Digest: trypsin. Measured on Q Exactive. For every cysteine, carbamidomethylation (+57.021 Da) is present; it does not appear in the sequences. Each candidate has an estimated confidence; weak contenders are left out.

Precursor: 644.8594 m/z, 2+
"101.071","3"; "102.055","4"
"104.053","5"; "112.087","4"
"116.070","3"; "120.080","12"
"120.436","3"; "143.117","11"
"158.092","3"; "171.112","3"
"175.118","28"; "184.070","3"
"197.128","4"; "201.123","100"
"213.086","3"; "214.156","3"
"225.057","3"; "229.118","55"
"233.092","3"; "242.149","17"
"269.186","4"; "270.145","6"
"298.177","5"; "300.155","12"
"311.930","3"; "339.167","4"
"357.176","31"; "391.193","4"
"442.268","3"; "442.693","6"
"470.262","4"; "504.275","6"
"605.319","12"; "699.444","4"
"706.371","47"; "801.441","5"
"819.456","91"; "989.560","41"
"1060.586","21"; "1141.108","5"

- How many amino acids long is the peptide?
  The peptide is 12 residues long.

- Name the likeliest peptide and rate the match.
  DLAGILTTLSER (confidence 0.99)

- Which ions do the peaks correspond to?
  175.118 = y1; 391.193 = y3; 504.275 = y4; 605.319 = y5; 706.371 = y6; 819.456 = y7; 989.560 = y9; 229.118 = b2; 300.155 = b3; 357.176 = b4; 470.262 = b5; 158.092 = y1-NH3; 801.441 = y7-H2O; 339.167 = b4-H2O; 201.123 = a2; 442.268 = a5; 143.117 = internal GI-CO; 171.112 = internal GI; 242.149 = internal LAG; 102.055 = imm E; 112.087 = imm R-NH3